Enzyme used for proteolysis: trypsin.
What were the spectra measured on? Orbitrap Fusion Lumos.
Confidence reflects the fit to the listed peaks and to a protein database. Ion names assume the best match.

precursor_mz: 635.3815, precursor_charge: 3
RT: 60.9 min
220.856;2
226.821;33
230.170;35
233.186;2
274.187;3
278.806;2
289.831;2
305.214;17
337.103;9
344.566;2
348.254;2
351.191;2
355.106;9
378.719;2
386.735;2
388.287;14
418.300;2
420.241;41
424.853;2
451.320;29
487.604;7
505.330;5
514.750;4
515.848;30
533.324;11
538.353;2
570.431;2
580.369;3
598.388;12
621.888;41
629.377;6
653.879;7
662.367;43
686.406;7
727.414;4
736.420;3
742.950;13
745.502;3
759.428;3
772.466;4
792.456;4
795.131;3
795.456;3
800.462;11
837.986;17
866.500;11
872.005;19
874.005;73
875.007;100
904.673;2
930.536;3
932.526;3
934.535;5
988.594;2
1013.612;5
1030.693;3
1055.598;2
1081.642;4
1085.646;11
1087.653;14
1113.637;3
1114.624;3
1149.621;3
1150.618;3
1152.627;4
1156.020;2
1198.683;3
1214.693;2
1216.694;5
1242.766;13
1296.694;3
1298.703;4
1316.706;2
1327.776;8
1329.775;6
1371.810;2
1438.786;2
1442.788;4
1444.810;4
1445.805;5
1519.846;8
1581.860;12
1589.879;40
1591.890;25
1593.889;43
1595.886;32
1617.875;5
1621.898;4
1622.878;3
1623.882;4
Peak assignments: [(305.214, "tag ion"), (420.241, "b1"), (451.320, "y1"), (505.330, "a2"), (515.848, "y3 2+"), (533.324, "b2"), (598.388, "y2"), (621.888, "y5 2+"), (629.377, "precursor-H2O 3+"), (653.879, "b6 2+"), (662.367, "b3"), (686.406, "y6 2+"), (727.414, "b7 2+"), (742.950, "y7 2+"), (792.456, "internal-PDK(tmtpro)F"), (1030.693, "y3"), (1242.766, "y5"), (1371.810, "y6")]
Candidate: (tmtpro)-DIEPDK(tmtpro)FK(tmtpro)
Confidence: secure, 99%
Next best: none close
Modified residues: a TMTpro tag on the N-terminus, a TMTpro tag on K6 and a TMTpro tag on K8; Molecular formula: C69[13C]21H145N13[15N]6O24; Calculated mass: 1903.1236 Da; Bonds covered: 6 of 7; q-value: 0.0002; Neutral mass: 1903.123 Da; Stretches of unproven order: P4-D5